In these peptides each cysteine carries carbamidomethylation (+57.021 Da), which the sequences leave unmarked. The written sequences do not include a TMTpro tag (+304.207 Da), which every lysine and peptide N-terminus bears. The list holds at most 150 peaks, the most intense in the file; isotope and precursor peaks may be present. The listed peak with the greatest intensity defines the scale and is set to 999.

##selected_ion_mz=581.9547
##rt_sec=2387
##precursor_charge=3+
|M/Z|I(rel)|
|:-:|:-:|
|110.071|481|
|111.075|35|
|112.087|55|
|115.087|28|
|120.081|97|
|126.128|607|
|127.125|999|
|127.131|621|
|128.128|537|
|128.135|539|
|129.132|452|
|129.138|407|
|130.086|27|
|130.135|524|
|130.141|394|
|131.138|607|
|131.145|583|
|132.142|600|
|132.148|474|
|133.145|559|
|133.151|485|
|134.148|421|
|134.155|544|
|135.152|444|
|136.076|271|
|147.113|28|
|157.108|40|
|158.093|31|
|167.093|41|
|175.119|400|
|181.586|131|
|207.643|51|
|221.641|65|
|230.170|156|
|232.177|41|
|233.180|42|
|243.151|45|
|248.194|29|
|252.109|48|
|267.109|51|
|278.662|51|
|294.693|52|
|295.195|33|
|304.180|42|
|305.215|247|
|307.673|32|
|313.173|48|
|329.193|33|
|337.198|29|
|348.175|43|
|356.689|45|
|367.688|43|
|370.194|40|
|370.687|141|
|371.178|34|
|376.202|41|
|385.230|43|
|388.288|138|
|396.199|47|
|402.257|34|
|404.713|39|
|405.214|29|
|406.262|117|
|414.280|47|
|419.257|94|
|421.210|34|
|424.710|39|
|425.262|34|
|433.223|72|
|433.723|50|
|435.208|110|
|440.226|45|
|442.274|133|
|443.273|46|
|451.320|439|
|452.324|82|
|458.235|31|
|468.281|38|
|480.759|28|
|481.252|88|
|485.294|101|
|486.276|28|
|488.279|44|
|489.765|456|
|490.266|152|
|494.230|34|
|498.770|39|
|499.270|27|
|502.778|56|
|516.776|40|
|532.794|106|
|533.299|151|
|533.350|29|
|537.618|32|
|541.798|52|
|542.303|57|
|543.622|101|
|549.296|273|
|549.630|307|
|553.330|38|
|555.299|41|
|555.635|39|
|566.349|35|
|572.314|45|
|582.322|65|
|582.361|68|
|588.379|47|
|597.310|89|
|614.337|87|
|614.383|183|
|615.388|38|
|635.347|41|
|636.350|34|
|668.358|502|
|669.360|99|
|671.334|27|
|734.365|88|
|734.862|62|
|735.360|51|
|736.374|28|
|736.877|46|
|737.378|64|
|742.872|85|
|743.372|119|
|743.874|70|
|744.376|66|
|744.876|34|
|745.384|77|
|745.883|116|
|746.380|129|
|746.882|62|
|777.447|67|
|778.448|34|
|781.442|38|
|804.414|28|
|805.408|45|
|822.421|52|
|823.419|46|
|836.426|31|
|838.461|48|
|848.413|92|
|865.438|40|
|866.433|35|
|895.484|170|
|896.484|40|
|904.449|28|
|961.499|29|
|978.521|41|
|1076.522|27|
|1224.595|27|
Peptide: TFDLGGHET(ph)ARR
Chance of being right: 99%
Next best: n/a
Molecular formula: C65[13C]7H116N21[15N]2O25P
Theoretical neutral mass: 1742.8426 Da
Error: -0.2 ppm
Explained intensity: 70%
Backbone bonds with an ion: 9 of 11
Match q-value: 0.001
Species: Plasmodium falciparum
Stretches of unproven order: E8-T9, A10-R11
Interpreted peaks: reporter ion = 127.125, reporter ion = 127.131, reporter ion = 131.138, reporter ion = 126.128, reporter ion = 132.142, reporter ion = 131.145, reporter ion = 133.145, reporter ion = 134.155, reporter ion = 128.135, reporter ion = 128.128, reporter ion = 130.135, b3 = 668.358, reporter ion = 133.151, immonium H = 110.071, reporter ion = 132.148, y9-H3PO4(2+) = 489.765, reporter ion = 129.132, reporter ion = 135.152, reporter ion = 134.148, reporter ion = 129.138, y1 = 175.119, reporter ion = 130.141, precursor-H3PO4(3+) 13C = 549.630, precursor-H3PO4(3+) = 549.296, tag ion = 305.215, b6 = 895.484, y9-H3PO4(2+) 13C = 490.266, b1 = 406.262, y4-H3PO4 = 485.294, b3 13C = 669.360, immonium F = 120.081, y5-H3PO4 = 614.337, y8-H3PO4(2+) = 433.223, immonium R-NH3 = 112.087, y8-H3PO4(2+) 13C = 433.723, internal-GGH = 252.109, b5 = 838.461, y4-H3PO4(2+) = 243.151, y3-NH3 = 385.230, y9-H3PO4 = 978.521, y6-H3PO4(2+) = 376.202, b7(2+) = 516.776, y1-H2O = 157.108, y8-H3PO4 = 865.438, b6 13C = 896.484, y7-H3PO4(2+) = 404.713, b2 = 553.330, b4 = 781.442, immonium H 13C = 111.075, y8-H3PO4 13C = 866.433, y3 = 402.257, y5-H3PO4(2+) = 307.673, y1-NH3 = 158.093, y7-H3PO4(2+) 13C = 405.214

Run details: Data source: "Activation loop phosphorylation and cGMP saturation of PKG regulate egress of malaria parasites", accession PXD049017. The sample was obtained from Plasmodium falciparum 3D7. Sample details: strain: 3D7; material: schizonts; treatment: compound 2 for 2 h then washout for 15 min; extract: phosphopeptides (SMOAC TiO2 and Fe-NTA), high pH reversed-phase fraction; tmt mix: PKG-GFP control, pkg T695A and pkg T695E lines (rapamycin treated), 3 biological x 2 technical replicates; fraction: 4. Digestion was done with trypsin. Spectra from Orbitrap Eclipse, fragmentation method HCD.